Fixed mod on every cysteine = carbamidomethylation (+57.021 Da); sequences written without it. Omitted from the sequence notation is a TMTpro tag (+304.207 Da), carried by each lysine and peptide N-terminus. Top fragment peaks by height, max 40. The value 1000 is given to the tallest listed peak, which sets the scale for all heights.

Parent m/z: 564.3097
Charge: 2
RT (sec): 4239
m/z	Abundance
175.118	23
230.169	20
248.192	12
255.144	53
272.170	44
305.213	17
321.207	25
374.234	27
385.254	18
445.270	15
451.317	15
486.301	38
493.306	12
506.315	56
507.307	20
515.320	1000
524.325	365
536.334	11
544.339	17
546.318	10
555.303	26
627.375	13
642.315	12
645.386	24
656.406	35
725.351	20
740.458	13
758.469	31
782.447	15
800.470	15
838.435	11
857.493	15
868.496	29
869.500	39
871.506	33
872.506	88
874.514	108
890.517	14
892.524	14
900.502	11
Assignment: S[Phospho]AVTLPR
How sure: 99%
Modifications: phosphorylation on S1; Calculated monoisotopic mass: 1126.6072 Da; Error: -2.1 ppm; Precursor neutral mass: 1126.605 Da
Ions assigned: {"parent-H3PO4++": 515.32, "y2-NH3": 255.14, "y2": 272.17, "y4": 486.30, "y6": 656.41, "b5-H3PO4": 758.47, "parent-H2O++": 555.30, "b4-H3PO4": 645.39, "y1": 175.12, "b4-H2O": 725.35, "y3": 385.25, "b3-H3PO4": 544.34, "cleaved tag": 305.21, "b2-H3PO4": 445.27, "b3": 642.32, "b5-H2O": 838.44}

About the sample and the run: The protease used was trypsin. Fragmentation = HCD.